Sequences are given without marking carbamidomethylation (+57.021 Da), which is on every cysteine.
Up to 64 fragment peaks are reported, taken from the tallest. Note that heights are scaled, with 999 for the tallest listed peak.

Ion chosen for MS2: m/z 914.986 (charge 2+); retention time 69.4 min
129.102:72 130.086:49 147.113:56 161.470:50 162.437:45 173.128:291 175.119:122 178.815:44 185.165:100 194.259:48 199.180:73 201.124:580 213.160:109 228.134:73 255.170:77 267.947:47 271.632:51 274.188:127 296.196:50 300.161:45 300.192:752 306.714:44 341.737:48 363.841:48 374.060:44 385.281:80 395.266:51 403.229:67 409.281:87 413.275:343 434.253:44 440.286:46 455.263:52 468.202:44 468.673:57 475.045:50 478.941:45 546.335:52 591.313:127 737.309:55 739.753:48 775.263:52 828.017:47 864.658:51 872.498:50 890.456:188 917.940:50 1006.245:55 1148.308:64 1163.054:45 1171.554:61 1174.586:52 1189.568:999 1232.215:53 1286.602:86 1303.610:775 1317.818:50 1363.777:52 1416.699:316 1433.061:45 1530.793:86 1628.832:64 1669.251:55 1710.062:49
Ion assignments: 173.128 is a2, 175.119 is y1, 185.165 is VL-CO internal, 201.124 is b2, 213.160 is VL internal, 228.134 is IN internal, 274.188 is y2, 300.192 is b3, 385.281 is a4, 395.266 is b4-H2O, 403.229 is y3, 413.275 is b4, 440.286 is VLIN internal, 591.313 is y5, 890.456 is y8, 1171.554 is y11-H2O, 1189.568 is y11, 1303.610 is y12, 1416.699 is y13
Candidates, best first: {"TVVLINPSDEAVSTEVR": "99%"}
Elemental formula: C78H133N21O29
Monoisotopic mass: 1827.9578 Da
Explained intensity: 68%
Neutral mass: 1827.957 Da

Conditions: In terms of species, the sample is from Homo sapiens. Experimental condition: clinical group: histologically normal; time: fetal; material: brain; extract: basic reversed-phase peptide fractionation; method: basic reversed-phase fractionation, LTQ Orbitrap Elite; fraction: 05. Ion dissociation was performed by HCD.